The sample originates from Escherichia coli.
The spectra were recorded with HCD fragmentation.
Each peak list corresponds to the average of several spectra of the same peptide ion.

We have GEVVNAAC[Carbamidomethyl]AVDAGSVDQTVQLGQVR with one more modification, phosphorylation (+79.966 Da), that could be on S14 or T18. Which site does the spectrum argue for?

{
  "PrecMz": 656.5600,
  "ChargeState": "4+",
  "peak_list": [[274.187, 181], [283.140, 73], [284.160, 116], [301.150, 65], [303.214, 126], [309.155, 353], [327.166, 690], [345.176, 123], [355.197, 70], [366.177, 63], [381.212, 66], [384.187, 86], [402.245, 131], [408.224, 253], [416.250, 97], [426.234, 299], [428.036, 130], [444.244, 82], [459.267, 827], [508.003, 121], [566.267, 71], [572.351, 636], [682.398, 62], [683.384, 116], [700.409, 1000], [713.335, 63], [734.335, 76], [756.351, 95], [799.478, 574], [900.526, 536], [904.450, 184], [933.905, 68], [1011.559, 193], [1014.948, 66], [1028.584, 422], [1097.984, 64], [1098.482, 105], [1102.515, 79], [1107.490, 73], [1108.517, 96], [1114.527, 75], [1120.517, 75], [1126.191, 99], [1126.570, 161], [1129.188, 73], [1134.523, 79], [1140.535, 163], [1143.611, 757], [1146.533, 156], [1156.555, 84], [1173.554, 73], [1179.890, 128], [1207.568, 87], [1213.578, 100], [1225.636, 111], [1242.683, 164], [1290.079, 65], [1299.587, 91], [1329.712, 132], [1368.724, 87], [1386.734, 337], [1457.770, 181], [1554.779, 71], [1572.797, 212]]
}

The peptide is GEVVNAAC[Carbamidomethyl]AVDAGS[Phospho]VDQTVQLGQVR; the site is S14. Localization to S14 is in line with y8 at 900.526, y9 at 1028.584 and y10 at 1143.611; localization to T18 is not.

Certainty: 0.99
Fragment ions:
274.187: y2
402.245: y3
459.267: y4
572.351: y5
683.384: y6-NH3
700.409: y6
799.478: y7
900.526: y8
1011.559: y9-NH3
1028.584: y9
1143.611: y10
1242.683: y11
1368.724: y13-H3PO4
1554.779: y15-H3PO4